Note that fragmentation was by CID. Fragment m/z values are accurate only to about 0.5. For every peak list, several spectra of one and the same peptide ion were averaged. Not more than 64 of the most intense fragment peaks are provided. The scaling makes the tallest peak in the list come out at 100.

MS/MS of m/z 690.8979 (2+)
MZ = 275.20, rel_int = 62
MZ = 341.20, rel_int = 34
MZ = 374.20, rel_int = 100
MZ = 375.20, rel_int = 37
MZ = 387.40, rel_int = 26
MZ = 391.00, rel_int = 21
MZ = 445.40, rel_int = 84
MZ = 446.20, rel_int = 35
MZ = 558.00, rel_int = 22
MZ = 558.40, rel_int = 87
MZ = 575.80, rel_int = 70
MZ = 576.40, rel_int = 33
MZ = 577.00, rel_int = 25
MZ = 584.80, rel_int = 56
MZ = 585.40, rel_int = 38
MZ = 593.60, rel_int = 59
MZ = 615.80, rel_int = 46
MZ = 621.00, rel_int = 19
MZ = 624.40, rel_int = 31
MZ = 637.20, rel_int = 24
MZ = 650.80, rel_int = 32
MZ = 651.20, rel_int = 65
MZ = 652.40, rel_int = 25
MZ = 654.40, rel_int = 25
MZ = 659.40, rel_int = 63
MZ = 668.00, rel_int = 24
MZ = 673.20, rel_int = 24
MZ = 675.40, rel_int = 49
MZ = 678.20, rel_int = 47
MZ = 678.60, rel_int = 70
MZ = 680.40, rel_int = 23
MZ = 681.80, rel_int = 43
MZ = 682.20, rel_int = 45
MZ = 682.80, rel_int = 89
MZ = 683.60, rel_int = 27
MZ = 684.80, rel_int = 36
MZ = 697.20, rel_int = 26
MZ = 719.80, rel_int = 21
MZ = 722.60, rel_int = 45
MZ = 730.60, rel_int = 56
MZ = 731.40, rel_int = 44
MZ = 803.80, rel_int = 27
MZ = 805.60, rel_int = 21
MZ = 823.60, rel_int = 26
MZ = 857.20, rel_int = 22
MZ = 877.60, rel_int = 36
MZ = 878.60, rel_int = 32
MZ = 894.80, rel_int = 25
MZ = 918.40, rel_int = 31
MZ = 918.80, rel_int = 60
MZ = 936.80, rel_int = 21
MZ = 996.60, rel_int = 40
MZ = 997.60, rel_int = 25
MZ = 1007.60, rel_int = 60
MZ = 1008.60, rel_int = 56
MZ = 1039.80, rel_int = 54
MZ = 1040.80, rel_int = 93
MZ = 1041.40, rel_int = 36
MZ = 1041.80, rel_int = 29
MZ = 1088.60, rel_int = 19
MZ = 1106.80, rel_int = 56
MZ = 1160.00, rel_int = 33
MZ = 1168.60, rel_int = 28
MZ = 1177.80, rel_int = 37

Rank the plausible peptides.
  VIQYFATIAVAGK (99%)

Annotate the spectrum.
374.20 y4
1040.80 y10
558.40 y6
445.40 y5
651.20 b5
659.40 y7
275.20 y3
1007.60 b9
730.60 y8
1106.80 b10
584.80 y11++
722.60 b6
682.20 prec-H2O++
1177.80 b11
877.60 y9
446.20 y5 iso1
341.20 b3
1168.60 y11
823.60 b7
805.60 b7-H2O
936.80 b8
1088.60 b10-H2O